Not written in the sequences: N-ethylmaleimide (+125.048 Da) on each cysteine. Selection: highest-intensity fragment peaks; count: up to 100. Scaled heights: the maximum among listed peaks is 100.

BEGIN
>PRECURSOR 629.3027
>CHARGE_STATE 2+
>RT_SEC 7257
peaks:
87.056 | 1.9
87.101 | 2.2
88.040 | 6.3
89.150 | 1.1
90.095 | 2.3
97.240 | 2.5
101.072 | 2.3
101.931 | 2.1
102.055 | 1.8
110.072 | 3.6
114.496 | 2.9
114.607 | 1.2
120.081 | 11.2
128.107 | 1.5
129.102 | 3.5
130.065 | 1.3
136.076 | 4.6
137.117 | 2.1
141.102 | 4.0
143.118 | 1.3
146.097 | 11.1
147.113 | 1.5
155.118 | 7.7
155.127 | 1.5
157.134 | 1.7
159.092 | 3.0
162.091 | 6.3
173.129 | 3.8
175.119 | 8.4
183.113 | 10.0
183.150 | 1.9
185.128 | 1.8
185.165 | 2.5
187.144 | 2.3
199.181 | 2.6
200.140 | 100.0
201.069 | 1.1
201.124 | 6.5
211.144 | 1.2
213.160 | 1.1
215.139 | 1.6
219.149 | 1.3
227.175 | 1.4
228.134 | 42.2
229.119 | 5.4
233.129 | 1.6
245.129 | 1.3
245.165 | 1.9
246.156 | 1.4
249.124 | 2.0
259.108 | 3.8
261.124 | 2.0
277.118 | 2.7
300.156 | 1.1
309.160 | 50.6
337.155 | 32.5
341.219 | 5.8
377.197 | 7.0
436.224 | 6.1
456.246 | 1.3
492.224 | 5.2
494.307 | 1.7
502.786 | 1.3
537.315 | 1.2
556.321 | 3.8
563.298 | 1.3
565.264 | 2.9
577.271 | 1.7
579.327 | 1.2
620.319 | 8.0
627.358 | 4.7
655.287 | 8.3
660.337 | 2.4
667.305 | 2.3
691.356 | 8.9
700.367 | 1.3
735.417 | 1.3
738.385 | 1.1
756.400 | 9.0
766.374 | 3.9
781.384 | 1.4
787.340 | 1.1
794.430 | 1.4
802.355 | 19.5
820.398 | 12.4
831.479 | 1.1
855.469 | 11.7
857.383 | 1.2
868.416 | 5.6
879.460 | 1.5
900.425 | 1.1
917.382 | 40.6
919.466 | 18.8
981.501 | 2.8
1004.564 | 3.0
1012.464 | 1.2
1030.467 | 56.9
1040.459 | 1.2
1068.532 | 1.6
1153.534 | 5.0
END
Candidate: NIIDFYDMAR
Probability: 99%
Modified residues: none | Precursor mass error: +3.9 ppm | Intensity explained: 51% | Bonds covered: 8 of 9 | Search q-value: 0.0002 | Protein match: V-type proton ATPase catalytic subunit A isoform 2 (Vha68-2, Q27331) | Taxon: Drosophila melanogaster | Precursor neutral mass: 1256.591 Da | Order not fixed by the main ion series: N1-I2
Annotation: y1 at 175.119, y2 at 246.156, y3 at 377.197, y4 at 492.224, y5 at 655.287, y6 at 802.355, y7 at 917.382, y8 at 1030.467, b2 at 228.134, b3 at 341.219, b4 at 456.246, b6 at 766.374, a1 at 87.056, a2 at 200.140, a6 at 738.385, int II-CO at 199.181, int ID-CO at 201.124, int II at 227.175, int ID at 229.119, Imm-D at 88.040, Imm-F at 120.081, Imm-Y at 136.076

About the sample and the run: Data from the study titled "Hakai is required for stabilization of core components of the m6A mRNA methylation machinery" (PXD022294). The sample comes from Drosophila melanogaster. The sample: strain: S2R+; material: cells; silac mix: Hakai knockdown (heavy) vs lacZ control knockdown (light), forward. enzyme=trypsin. Note that the data were acquired on Q Exactive Plus with HCD fragmentation.